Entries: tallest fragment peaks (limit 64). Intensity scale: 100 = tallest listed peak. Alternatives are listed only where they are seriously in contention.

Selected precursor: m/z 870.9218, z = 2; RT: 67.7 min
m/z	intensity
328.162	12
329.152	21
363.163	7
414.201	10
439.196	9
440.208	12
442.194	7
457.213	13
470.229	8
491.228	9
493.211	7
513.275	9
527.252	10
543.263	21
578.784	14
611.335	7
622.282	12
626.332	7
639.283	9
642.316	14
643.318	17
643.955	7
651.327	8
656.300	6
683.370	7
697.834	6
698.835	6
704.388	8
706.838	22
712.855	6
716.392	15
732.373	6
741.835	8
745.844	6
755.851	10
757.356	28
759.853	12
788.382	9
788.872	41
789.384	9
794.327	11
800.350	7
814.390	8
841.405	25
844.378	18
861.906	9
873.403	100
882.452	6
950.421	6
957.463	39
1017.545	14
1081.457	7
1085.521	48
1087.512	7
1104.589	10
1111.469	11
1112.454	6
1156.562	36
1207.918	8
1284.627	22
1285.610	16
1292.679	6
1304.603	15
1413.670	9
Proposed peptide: RQDLEDSLQAQQYF (high, 99%)
PTMs: none
Monoisotopic mass: 1739.8115 Da
Precursor mass error: +10.1 ppm
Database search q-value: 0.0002
Cleavage: one end was not made by the enzyme
Order not fixed by the main ion series: R1-L4
Assigned peaks:
m/z 1085.521: b9
m/z 957.463: b8
m/z 1156.562: b10
m/z 757.356: b6
m/z 1284.627: b11
m/z 706.838: b12^2
m/z 329.152: y2
m/z 543.263: b9^2
m/z 844.378: b7
m/z 642.316: b5
m/z 578.784: b10^2
m/z 457.213: y3
m/z 328.162: QAQ internal
m/z 491.228: AQQY internal
m/z 513.275: b4
m/z 439.196: y3-18
m/z 788.382: b13^2
m/z 861.906: precursor-18^2
m/z 639.283: y5-17
m/z 470.229: b8-18^2
m/z 656.300: y5
m/z 697.834: b12-18^2

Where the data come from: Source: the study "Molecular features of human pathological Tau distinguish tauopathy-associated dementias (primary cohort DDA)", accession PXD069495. Species sampled: Homo sapiens. Sample details: material: cerebral cortex; clinical group: Alzheimer disease; extract: sarkosyl-insoluble fraction. Cleaved with trypsin. MS instrument: timsTOF Pro.